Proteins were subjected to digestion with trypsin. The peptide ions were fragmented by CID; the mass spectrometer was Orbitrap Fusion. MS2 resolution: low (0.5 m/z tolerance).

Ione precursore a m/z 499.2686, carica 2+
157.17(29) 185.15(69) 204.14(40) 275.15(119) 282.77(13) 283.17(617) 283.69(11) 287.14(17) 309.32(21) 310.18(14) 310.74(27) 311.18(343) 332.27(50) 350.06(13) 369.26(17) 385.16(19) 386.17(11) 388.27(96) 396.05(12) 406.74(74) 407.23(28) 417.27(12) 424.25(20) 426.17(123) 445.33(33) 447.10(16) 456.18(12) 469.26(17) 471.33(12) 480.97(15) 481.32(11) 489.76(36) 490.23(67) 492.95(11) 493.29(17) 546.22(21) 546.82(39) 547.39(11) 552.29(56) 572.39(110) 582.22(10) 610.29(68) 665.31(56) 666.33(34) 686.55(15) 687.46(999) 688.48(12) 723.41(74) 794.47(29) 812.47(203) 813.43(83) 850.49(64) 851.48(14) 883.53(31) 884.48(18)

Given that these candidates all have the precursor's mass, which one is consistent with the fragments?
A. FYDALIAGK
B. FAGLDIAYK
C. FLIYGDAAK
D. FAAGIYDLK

A

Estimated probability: 99%
Annotation: 687.46: y7, 283.17: a2, 311.18: b2, 426.17: b3, 275.15: y3, 572.39: y6, 388.27: y4, 723.41: b6, 610.29: b5, 490.23: prec-H2O(2+), 850.49: y8, 204.14: y2, 794.47: b7, 688.48: y7+i